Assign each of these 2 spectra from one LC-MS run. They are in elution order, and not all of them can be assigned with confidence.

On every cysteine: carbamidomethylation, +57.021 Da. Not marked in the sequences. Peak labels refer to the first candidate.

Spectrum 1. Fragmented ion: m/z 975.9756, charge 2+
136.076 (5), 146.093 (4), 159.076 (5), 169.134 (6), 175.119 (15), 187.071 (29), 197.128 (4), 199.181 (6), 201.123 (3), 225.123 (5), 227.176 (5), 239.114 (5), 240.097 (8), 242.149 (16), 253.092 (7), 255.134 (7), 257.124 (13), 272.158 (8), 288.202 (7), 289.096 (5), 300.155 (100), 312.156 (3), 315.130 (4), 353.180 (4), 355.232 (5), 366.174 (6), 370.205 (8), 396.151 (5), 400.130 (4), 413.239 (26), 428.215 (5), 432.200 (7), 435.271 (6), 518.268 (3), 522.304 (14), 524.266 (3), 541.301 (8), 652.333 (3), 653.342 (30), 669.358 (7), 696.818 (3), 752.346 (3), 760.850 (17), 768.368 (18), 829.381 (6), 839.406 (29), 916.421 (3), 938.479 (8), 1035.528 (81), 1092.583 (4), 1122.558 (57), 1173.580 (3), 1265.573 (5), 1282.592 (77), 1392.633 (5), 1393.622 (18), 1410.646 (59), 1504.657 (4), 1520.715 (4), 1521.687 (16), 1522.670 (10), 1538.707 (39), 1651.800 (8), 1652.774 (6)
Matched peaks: -
Best hit: no confident match
Precursor neutral mass: 1949.937 Da

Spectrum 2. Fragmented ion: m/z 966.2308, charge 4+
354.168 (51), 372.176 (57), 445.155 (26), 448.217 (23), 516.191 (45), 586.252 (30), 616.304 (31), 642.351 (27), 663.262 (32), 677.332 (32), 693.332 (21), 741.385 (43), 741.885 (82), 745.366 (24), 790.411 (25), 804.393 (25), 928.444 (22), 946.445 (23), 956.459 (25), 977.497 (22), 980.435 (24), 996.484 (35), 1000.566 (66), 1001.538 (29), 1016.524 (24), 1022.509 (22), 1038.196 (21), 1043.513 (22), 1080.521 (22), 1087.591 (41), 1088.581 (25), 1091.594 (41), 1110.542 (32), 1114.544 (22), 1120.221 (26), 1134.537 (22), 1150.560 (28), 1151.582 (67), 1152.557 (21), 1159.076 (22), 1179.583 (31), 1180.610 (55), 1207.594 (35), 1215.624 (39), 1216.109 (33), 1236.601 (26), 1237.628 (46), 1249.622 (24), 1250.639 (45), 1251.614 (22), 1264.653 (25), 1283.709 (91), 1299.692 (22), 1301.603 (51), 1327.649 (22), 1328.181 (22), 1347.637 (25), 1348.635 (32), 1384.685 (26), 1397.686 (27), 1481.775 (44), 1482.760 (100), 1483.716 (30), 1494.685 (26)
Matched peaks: -
Best hit: no peptide assigned
Precursor neutral mass: 3860.894 Da

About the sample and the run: The material is from Mus musculus. Recorded for this sample: strain: C57BL/6; material: jejunum enterocytes. Proteins were cut into peptides with trypsin. How were the ions fragmented? By HCD.